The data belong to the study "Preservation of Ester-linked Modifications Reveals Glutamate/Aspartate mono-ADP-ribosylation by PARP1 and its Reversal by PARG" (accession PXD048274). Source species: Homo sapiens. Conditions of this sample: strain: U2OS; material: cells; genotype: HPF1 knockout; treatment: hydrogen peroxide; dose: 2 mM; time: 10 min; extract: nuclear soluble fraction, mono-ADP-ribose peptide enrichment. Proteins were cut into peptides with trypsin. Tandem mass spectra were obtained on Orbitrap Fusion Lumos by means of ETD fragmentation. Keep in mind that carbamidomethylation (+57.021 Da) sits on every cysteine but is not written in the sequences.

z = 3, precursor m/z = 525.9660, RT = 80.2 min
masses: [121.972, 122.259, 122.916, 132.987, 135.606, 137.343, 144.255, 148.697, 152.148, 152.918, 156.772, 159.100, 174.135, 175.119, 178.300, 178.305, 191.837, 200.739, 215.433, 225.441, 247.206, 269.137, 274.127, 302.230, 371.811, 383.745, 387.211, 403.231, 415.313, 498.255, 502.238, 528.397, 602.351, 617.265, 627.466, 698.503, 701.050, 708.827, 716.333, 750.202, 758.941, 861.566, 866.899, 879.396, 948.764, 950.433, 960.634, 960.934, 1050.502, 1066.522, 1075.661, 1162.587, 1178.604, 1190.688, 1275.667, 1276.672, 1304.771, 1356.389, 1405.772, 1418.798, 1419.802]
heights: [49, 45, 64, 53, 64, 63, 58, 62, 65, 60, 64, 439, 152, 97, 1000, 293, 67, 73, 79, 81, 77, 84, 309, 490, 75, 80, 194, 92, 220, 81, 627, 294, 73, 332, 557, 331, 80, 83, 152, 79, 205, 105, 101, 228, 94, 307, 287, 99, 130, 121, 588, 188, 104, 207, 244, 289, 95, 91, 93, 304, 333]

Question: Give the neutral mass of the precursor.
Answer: (m/z − 1.00728) × 3 = 1574.876 Da.

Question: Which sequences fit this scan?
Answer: RKLIVAYVDDLDR, probability 99%

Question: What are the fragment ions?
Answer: {"y(1) +R": 175.119, "y(3) +LD": 403.231, "y(10)": 1178.604, "z(1) +R": 159.100, "z(2) +D": 274.127, "z(3) +L": 387.211, "z(4) +D": 502.238, "z(5) +D": 617.265, "z(6) +V": 716.333, "z(7) +Y": 879.396, "z(8) +A": 950.433, "z(10) +IV": 1162.587, "z(11) +L": 1275.667, "c(1) +R": 174.135, "c(2) +K": 302.230, "c(3) +L": 415.313, "c(4) +I": 528.397, "c(5) +V": 627.466, "c(6) +A": 698.503, "c(7) +Y": 861.566, "c(8) +V": 960.634, "c(9) +D": 1075.661, "c(10) +D": 1190.688, "c(12) +LD": 1418.798, "z(9)+H": 1050.502, "z(11)+H": 1276.672, "c(12) isotope": 1419.802}

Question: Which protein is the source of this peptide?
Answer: Transcription elongation regulator 1 (TCERG1, O14776), residues 1068 to 1080.